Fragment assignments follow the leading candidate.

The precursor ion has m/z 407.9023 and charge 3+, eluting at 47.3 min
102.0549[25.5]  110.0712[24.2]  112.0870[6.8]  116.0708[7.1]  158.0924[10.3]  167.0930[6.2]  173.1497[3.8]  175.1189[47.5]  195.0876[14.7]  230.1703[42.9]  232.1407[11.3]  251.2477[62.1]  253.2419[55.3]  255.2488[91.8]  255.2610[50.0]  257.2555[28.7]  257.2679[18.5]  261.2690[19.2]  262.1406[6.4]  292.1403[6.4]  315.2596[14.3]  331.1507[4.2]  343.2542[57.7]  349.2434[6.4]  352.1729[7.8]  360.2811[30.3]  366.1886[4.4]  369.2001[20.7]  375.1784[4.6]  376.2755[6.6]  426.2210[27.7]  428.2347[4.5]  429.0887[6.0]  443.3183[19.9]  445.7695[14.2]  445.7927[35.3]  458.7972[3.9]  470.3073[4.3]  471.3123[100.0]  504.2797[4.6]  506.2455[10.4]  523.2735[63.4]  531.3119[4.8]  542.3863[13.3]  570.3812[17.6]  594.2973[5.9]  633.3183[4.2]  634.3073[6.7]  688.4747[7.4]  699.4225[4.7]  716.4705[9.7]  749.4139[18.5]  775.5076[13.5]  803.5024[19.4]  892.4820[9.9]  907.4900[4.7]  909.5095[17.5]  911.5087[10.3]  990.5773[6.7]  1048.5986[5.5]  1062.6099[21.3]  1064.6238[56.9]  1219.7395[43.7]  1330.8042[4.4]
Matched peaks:
y(1): 175.1189
y(2): 232.1407
y(3): 369.2001
y(4): 426.2210
y(5): 523.2735
y(5)^2: 262.1406
b(1): 343.2542
b(2): 471.3123
b(3): 570.3812
b(4): 699.4225
y(1)-NH3: 158.0924
y(3)-NH3: 352.1729
y(5)-NH3: 506.2455
y(6)-H2O: 634.3073
a(1): 315.2596
a(2): 443.3183
a(3): 542.3863
int. PGH: 292.1403
imm E: 102.0549
imm H: 110.0712
imm R-NH3: 112.0870
intact tag: 230.1703
Shortlist:
1) [TMT6plex]-LQVEPGHGR, confident
PTMs: a TMT 6/10/11-plex tag on the N-terminus
Precursor error: +1.8 ppm
Matched intensity: 42%
Backbone bonds with an ion: 8 of 8
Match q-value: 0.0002
Residues the ladder does not order: none

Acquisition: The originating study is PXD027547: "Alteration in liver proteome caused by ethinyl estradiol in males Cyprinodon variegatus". The specimen is from Cyprinodon variegatus. Digestion enzyme: trypsin. Acquisition instrument: LTQ Orbitrap Elite.